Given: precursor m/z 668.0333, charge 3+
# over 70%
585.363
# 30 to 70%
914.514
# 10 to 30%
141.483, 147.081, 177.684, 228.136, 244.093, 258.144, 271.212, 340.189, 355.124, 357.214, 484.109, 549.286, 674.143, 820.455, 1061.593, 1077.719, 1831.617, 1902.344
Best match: SGLVVEDQLFDTLPLEVK
Posterior probability: 90%
Modified residues: none | Mass error: +5.5 ppm | Intensity explained: 53% | Backbone bonds with an ion: 5 of 17 | Source protein: Volume-regulated anion channel subunit LRRC8D (Lrrc8d, Q8BGR2) | Organism: Mus musculus | Residues the ladder does not order: S1-L3, V5-L9, D11-L13, P14-K18
Peak annotations:
585.363,y5
914.514,y8
357.214,b4
340.189,int PLE
258.144,b3
1061.593,y9
244.093,int DQ

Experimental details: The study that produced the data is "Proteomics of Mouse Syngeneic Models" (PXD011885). Sample organism: Mus musculus. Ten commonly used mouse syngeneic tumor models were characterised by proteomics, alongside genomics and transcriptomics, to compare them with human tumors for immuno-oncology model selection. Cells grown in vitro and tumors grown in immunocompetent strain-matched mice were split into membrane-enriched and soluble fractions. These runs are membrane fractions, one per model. Lysis in 100 mM sodium carbonate; 20,000 g pellet as membrane fraction solubilised in RIPA; FASP digestion with trypsin/LysC; nano-LC C18 EASY-Spray column on Q Exactive, label-free (LFQ). The sample: strain: RENCA; tumor type: renal cancer; extract: membrane-enriched fraction. Digest: trypsin. Instrument used: Q Exactive. Fragmentation used: HCD.